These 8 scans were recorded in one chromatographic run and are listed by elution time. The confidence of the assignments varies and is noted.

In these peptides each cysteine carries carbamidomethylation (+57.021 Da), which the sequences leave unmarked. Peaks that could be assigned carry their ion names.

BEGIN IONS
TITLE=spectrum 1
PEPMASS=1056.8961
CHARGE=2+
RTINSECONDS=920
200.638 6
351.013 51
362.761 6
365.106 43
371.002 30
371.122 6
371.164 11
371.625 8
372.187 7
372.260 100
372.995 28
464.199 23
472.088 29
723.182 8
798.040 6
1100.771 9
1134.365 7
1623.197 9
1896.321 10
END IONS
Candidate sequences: no reliable match

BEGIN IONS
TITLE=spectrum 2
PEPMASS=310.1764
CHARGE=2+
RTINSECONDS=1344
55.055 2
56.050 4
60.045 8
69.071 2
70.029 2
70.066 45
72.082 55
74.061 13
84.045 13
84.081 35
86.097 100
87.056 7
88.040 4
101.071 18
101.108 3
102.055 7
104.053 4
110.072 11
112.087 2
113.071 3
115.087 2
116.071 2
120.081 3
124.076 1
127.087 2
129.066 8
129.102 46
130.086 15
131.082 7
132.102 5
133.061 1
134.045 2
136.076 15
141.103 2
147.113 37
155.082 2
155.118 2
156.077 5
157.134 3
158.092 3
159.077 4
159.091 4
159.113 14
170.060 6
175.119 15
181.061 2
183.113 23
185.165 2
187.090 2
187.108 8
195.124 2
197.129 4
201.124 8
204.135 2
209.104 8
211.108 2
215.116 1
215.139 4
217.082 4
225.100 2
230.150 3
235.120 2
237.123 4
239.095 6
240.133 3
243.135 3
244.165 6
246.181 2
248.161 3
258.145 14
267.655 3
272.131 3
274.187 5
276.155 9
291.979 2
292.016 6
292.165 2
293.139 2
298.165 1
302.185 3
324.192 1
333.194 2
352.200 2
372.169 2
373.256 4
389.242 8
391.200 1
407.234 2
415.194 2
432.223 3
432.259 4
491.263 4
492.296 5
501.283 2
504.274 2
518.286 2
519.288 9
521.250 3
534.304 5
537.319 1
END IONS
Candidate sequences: no confident match

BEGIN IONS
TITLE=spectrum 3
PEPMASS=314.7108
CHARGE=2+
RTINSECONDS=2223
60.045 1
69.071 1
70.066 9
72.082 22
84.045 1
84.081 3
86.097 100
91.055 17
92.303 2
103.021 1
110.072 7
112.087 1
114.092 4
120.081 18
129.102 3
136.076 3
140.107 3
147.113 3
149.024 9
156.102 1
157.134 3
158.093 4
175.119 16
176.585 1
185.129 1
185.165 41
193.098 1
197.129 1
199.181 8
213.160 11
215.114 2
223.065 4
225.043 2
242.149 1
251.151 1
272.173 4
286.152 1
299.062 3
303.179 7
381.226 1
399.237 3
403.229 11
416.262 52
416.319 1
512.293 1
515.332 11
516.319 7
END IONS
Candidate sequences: none found

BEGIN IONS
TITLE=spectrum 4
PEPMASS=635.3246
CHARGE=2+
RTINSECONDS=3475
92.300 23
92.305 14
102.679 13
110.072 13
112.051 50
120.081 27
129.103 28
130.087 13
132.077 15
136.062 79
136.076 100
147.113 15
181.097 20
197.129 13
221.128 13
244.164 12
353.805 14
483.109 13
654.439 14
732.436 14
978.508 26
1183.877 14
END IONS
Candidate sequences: not identified

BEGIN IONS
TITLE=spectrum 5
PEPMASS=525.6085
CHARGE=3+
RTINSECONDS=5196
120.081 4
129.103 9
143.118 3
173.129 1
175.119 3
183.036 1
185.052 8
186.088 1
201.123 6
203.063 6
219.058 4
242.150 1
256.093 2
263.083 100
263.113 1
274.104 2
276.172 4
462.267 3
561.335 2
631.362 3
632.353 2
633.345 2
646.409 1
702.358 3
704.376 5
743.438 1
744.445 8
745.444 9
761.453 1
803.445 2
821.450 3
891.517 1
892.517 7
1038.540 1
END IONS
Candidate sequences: not identified

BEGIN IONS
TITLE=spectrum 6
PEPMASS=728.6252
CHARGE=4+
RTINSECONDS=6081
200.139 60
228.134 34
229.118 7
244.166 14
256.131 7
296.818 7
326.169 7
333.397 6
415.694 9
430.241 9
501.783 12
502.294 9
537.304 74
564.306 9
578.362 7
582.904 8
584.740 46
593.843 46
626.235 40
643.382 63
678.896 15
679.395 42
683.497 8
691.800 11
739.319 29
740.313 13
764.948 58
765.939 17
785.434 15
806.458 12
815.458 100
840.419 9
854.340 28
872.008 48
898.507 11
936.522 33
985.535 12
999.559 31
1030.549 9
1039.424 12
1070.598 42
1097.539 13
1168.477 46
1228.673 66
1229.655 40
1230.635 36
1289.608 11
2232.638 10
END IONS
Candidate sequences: none found

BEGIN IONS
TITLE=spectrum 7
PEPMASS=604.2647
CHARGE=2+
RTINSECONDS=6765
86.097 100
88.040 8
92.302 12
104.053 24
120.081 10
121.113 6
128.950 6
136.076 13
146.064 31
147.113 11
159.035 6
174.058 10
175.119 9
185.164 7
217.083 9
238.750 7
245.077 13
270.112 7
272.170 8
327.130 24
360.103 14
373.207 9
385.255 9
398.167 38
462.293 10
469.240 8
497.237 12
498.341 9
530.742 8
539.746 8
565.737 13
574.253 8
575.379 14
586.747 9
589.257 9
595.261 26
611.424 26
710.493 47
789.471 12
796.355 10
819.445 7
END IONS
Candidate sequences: no confident match

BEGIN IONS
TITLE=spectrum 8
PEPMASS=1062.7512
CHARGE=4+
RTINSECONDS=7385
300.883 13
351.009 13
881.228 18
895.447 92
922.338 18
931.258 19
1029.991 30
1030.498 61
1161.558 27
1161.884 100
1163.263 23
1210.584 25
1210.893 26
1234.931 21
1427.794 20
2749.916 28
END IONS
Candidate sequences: unknown

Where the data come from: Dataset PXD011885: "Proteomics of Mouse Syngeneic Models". The sample was taken from Mus musculus. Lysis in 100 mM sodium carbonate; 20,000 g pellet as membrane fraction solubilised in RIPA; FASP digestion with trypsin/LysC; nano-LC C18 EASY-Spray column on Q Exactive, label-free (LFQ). Conditions of this sample: strain: CT26; tumor type: colorectal cancer; extract: membrane-enriched fraction. enzyme=trypsin. Acquisition: HCD on Q Exactive.